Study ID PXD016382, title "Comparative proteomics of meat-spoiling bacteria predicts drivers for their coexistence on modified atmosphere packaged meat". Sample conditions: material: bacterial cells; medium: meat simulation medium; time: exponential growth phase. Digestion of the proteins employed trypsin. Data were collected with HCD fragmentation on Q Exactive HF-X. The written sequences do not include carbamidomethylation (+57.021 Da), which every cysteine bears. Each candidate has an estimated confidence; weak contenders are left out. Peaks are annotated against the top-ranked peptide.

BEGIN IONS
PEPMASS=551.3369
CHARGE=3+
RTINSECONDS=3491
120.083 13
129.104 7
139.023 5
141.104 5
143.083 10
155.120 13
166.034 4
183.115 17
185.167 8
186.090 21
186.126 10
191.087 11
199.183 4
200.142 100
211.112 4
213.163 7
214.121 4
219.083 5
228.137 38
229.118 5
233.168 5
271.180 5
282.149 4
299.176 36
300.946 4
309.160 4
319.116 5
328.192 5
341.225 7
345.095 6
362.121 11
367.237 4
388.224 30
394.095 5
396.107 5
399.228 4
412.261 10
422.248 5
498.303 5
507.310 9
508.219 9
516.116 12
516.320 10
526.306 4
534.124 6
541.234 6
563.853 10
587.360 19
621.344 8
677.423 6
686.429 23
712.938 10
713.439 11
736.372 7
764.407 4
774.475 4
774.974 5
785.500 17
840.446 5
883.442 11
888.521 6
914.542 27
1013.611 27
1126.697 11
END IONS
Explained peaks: 388.224 y4, 516.320 y5, 587.360 y6, 686.429 y7, 785.500 y8, 914.542 y9, 1013.611 y10, 507.310 y10(2+), 1126.697 y11, 563.853 y11(2+), 677.423 y13(2+), 712.938 y14(2+), 228.137 b2, 299.176 b3, 526.306 b5, 129.104 y1-H2O, 211.112 b2-NH3, 282.149 b3-NH3, 200.142 a2, 271.180 a3, 185.167 int(IV-CO), 186.090 int(AN), 213.163 int(IV), 328.192 int(VEV), 341.225 int(NII), 399.228 int(EVVA), 412.261 int(LANI), 713.439 y14(2+) 13C
Rank 1: NLANIIVEVVAKPGSK, near certain
PTMs: none
Calculated monoisotopic mass: 1650.9669 Da
Protein's organism: Carnobacterium divergens
Residues the ladder does not order: N1-L2, N4-I5, P13-K16